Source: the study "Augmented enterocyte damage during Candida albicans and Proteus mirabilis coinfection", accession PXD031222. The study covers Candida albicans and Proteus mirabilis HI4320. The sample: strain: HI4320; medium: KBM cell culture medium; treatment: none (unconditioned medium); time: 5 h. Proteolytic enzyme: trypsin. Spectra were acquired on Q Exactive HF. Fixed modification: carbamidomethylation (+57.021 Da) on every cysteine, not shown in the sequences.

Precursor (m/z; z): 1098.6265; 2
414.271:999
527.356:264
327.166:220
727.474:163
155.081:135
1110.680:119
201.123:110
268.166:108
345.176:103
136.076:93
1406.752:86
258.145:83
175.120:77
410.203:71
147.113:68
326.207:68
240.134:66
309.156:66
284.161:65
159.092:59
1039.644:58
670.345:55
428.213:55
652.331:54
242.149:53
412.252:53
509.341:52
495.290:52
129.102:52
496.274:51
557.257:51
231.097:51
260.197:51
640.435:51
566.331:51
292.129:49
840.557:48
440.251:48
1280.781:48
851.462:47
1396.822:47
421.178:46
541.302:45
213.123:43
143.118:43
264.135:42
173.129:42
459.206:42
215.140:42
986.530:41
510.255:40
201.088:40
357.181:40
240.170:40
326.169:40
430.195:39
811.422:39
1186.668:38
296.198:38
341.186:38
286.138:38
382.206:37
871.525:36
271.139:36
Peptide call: SGISLTELDGLAAQISILPGIK [high]
Monoisotopic mass: 2195.2413 Da | Mass error: -1.3 ppm | Matched intensity: 64% | Cleavages seen: 12 of 21 | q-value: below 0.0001 | Order taken from the database: S1-I3, L5-D9, G10-L11, A13-Q14, P19-G20
Annotated peaks: 414.27: y4, 527.36: y5, 327.17: b4-H2O, 727.47: y7, 155.08: internal-PG, 1110.68: y11, 201.12: internal-IS, 268.17: internal-LPG, 345.18: b4, 258.15: b3, 147.11: y1, 240.13: b3-H2O, 1039.64: y10, 670.35: b7-H2O, 242.15: internal-QI, 129.10: y1-H2O, 231.10: internal-TE, 260.20: y2, 640.44: y6, 840.56: y8, 440.25: b5-H2O, 1280.78: y13, 541.30: b6-H2O, 173.13: internal-IS-CO, 459.21: internal-TELD, 215.14: internal-LT, 286.14: internal-LDG, 271.14: internal-AAQ